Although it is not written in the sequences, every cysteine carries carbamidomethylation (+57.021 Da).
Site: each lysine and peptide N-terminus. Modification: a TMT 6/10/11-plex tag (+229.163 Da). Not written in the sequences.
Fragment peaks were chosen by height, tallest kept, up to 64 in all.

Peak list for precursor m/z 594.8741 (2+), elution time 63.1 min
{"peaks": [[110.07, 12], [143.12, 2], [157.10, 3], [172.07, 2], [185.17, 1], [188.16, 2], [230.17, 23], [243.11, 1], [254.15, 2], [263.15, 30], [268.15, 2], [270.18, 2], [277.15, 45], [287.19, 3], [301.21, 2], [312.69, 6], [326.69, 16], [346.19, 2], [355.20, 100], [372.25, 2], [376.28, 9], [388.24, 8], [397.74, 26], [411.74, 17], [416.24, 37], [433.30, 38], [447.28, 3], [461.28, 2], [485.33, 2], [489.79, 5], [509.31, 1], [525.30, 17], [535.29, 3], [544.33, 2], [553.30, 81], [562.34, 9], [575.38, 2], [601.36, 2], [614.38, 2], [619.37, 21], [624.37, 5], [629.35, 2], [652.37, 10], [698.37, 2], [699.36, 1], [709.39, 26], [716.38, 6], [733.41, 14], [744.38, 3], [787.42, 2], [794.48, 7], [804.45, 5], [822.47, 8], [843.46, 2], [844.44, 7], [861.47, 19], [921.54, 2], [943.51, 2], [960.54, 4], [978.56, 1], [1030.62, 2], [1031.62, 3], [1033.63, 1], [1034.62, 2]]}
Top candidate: AALEAQK, good, 90%
Error: +4.8 ppm | Bonds covered: 5 of 6 | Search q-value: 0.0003 | Protein: Arginine--tRNA ligase (argS, B8FZ89) | Position in protein: 18-24 | Organism: Desulfitobacterium hafniense | Observed mass: 1187.734 Da
Fragment annotation: intact tag = 230.17; b1 = 301.21; b2 = 372.25; y1 = 376.28; b3 = 485.33; y3 = 575.38; b4 = 614.38
Apparently also in the isolation window: GEHVGLVGANGEGK [z=3] - b2 = 416.24; y2 = 433.30; b3 = 553.30; y3 = 562.34; y4 = 619.37; b4 = 652.37; b5 = 709.39; y5 = 733.41; y6 = 804.45; b6 = 822.47; y7 = 861.47; b7 = 921.54; y8 = 960.54; b8 = 978.56

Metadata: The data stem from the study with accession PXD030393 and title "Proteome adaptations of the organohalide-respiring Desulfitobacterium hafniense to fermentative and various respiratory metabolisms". The biological material was derived from Desulfitobacterium hafniense DCB-2. Protein cleavage by trypsin. Fragment spectra were generated by HCD and measured on Orbitrap Fusion Lumos.